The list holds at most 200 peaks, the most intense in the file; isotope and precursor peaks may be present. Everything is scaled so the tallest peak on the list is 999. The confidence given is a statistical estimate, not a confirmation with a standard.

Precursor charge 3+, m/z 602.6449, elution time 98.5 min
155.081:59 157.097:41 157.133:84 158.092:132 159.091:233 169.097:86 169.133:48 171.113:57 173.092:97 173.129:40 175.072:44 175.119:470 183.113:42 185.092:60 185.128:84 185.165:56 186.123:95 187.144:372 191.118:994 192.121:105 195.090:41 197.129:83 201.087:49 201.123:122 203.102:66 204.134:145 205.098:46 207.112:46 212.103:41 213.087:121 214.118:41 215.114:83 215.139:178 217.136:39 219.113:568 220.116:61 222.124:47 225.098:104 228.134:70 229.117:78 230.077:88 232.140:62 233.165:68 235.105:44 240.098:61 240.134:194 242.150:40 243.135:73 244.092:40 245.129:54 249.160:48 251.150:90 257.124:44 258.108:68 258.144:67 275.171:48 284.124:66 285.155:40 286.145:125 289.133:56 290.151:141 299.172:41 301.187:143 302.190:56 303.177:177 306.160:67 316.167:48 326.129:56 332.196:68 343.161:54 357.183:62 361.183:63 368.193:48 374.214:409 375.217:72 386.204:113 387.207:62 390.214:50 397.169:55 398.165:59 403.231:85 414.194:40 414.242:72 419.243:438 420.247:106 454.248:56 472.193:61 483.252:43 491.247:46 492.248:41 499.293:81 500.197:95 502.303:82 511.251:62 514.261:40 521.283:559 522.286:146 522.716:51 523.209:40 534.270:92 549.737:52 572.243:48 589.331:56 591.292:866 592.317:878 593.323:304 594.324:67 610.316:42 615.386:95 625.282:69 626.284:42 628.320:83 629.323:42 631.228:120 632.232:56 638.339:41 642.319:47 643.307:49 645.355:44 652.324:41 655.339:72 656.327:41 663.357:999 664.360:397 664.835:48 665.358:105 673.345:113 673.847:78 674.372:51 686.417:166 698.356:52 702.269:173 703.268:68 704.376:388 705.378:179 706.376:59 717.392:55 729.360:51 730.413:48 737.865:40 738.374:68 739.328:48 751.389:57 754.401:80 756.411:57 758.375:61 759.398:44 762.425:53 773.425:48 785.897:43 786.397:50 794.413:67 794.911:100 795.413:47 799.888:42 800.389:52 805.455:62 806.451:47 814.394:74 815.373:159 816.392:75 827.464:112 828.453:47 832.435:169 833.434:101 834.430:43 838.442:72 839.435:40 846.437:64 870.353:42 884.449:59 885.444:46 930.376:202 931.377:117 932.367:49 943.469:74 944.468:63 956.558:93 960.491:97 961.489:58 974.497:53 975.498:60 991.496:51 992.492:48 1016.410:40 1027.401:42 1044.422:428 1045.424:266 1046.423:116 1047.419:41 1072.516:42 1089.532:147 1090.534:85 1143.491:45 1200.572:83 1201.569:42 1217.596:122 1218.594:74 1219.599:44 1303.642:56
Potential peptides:
  AFLEKQEQQIGDLMR (confidence 99%)
PTMs: none
Elemental formula: C78H128N22O25S
Calculated mass: 1804.9142 Da
Matched intensity: 33%
Bonds covered: 13 of 14
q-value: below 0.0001
Organism: Ruegeria pomeroyi
Residues whose order the peaks leave open: A1-F2
Labelled peaks: y1 = 175.12; y2 = 306.16; y3 = 419.24; y4 = 534.27; y5 = 591.29; y6 = 704.38; y7 = 832.44; y8 = 960.49; y9 = 1089.53; y10 = 1217.60; y11^2 = 673.35; y12^2 = 737.87; y12^3 = 492.25; y13^2 = 794.41; b2 = 219.11; b3 = 332.20; b5 = 589.33; b6 = 717.39; b7 = 846.44; b8 = 974.50; y1-17 = 158.09; y2-17 = 289.13; y8-17 = 943.47; y9-17 = 1072.52; y10-17 = 1200.57; y11-17^2 = 664.84; y12-17^2 = 729.36; y13-17^2 = 785.90; b11-17^2 = 628.32; a2 = 191.12; internal QIG = 299.17; internal EKQ-18 = 368.19; internal EKQ = 386.20; internal KQEQ = 514.26; a2 isotope = 192.12; b2 isotope = 220.12; internal EKQ isotope = 387.21; y3 isotope = 420.25; y11^2 isotope = 673.85; y6 isotope = 705.38; y6 2nd isotope = 706.38; y13-17^2 isotope = 786.40; y13^2 isotope = 794.91; y13^2 2nd isotope = 795.41; y7 isotope = 833.43; y8-17 isotope = 944.47; y8 isotope = 961.49; b8 isotope = 975.50; y9 isotope = 1090.53; y10-17 isotope = 1201.57; y10 isotope = 1218.59; y10 2nd isotope = 1219.60
Probable co-eluting peptide: SSMGHMALDNVAAFAAGR, 3+, precursor 602.62. Ions: b2 = 175.07; y2 = 232.14; y3 = 303.18; y4 = 374.21; y5 = 521.28; y6 = 592.32; b6 = 631.23; y7 = 663.36; b7 = 702.27; y8 = 762.43; b9 = 930.38; y10 = 991.50; b10 = 1044.42; b11 = 1143.49

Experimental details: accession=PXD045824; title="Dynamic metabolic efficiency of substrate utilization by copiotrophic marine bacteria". The study's record names Alteromonas macleodii and Ruegeria pomeroyi DSS-3. Sample details: strain: DSS-3; material: cells; medium: glucose + acetate. For digestion, trypsin was used. The experiment used Orbitrap Fusion as its mass spectrometer.